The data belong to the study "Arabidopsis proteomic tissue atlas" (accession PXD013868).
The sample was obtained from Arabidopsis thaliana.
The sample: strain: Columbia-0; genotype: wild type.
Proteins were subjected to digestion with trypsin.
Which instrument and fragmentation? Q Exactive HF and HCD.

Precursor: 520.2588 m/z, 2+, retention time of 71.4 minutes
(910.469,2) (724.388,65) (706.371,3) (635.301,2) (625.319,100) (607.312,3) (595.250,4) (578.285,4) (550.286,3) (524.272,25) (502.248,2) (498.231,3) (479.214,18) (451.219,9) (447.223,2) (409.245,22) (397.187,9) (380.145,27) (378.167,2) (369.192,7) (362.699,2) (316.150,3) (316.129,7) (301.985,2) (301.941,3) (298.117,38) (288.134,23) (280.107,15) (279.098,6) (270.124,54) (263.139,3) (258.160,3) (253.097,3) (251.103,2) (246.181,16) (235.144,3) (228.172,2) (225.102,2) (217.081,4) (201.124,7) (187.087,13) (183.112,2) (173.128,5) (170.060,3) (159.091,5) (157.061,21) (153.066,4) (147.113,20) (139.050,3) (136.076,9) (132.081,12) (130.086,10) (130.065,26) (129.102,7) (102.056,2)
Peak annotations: 147.113 (y1) | 246.181 (y2) | 409.245 (y3) | 524.272 (y4) | 625.319 (y5) | 724.388 (y6) | 362.699 (y6++) | 910.469 (y7) | 316.129 (b2) | 129.102 (y1-H2O) | 130.086 (y1-NH3) | 228.172 (y2-H2O) | 607.312 (y5-H2O) | 706.371 (y6-H2O) | 447.223 (y7-NH3++) | 298.117 (b2-H2O) | 397.187 (b3-H2O) | 498.231 (b4-H2O) | 102.056 (a1) | 288.134 (a2) | 173.128 (VT-CO internal) | 183.112 (VT-H2O internal) | 201.124 (VT internal) | 217.081 (TD internal) | 235.144 (YV-CO internal) | 251.103 (DY-CO internal) | 263.139 (YV internal) | 279.098 (DY internal) | 316.150 (VTD internal) | 378.167 (DYV internal) | 380.145 (TDY internal) | 479.214 (VTDY internal) | 136.076 (Imm-Y) | 159.091 (Imm-W)
Assignment: EWVTDYVK (confidence 0.99)
Modifications: none | Elemental formula: C49H70N10O15 | Backbone bonds with an ion: 7 of 7 | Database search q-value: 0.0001 | Order taken from the database: none